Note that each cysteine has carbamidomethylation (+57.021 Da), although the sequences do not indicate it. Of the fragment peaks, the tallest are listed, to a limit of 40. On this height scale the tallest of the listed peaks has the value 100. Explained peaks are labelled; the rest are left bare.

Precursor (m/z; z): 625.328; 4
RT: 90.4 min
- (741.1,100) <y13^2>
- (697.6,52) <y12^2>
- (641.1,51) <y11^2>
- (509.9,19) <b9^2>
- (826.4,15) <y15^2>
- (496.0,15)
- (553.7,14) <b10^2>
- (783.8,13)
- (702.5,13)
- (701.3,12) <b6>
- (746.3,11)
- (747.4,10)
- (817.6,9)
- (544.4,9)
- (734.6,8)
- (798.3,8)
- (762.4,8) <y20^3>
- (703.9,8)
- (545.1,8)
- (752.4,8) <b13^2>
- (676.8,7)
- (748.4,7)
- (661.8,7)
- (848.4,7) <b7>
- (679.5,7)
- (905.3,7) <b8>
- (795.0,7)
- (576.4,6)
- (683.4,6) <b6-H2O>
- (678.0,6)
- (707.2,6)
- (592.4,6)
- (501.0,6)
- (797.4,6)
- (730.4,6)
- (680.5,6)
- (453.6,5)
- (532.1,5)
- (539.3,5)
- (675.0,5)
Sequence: DVRCLGFGLSLERPTM[Oxidation]IKYGVA
Est. probability: 99%
Chemical formula: C110H180N30O32S2 | Matched intensity: 58% | Cleavages seen: 8 of 21 | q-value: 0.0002 | Protein's organism: Schizosaccharomyces pombe | Precursor neutral mass: 2497.283 Da | Order not shown by the fragments: D1-V2, R3-G6, E12-R13, P14-A22

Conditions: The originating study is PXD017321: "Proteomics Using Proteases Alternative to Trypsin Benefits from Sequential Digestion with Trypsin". The origin of the sample is Schizosaccharomyces pombe OY26. Sample conditions: strain: oy26; material: whole cell lysate; extract: in-gel digest with AspN. Digest: Asp-N. Instrument: LTQ Orbitrap Elite; fragmentation: CID. The fragment scans are low resolution (about ±0.5 m/z).